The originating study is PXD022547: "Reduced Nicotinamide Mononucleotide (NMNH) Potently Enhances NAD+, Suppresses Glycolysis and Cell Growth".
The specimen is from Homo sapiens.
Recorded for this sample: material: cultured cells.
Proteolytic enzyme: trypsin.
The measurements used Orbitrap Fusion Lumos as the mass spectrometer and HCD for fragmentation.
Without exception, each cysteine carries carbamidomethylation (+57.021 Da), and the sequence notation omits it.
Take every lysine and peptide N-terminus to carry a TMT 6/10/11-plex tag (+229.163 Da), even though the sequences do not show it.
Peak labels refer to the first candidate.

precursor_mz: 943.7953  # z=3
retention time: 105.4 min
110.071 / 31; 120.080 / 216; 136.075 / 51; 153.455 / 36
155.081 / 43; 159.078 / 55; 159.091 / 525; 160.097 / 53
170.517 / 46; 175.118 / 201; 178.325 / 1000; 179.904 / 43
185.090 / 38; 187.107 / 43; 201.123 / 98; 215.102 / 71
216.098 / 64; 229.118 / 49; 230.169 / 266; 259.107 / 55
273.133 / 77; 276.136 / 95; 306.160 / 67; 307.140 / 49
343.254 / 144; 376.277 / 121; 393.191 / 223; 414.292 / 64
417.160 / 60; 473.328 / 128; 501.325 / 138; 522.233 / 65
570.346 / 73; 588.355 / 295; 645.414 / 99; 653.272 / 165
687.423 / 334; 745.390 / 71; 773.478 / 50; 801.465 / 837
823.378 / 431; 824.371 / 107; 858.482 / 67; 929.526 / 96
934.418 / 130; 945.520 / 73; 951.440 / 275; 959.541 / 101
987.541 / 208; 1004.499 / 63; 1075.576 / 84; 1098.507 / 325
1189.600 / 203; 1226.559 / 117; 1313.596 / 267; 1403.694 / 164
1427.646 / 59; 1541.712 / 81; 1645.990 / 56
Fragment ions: y1 175.118 | y2 306.160 | y3 393.191 | y4 522.233 | y5 653.272 | y7 823.378 | y8 951.440 | y9 1098.507 | y10 1226.559 | y11 1313.596 | y13 1541.712 | b1 343.254 | b2 414.292 | b3 501.325 | b4 588.355 | b5 687.423 | b6 801.465 | b7 987.541 | b9 1189.600 | b11 1403.694 | y8-NH3 934.418 | b4-H2O 570.346 | a3 473.328 | int(AS) 159.078 | int(SV) 187.107 | int(LS) 201.123 | int(DV) 215.102 | int(SQ) 216.098 | int(DL) 229.118 | int(QF) 276.136 | int(SDVD) 417.160 | immonium F 120.080 | immonium W 159.091 | tag ion 230.169 | immonium W isotope 160.097
Call: IASSVNWSDVDLSQFQGLMESMR
Estimated probability: 99%
Elemental formula: C119[13C]4H194N31[15N]O40S2 | Precursor mass error: -1.2 ppm | Share of listed intensity explained: 72% | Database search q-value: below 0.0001 | From protein: Forkhead box protein J3 (FOXJ3, Q9UPW0) | Protein positions: 469-491 | Protein's organism: Homo sapiens | Neutral mass: 2828.364 Da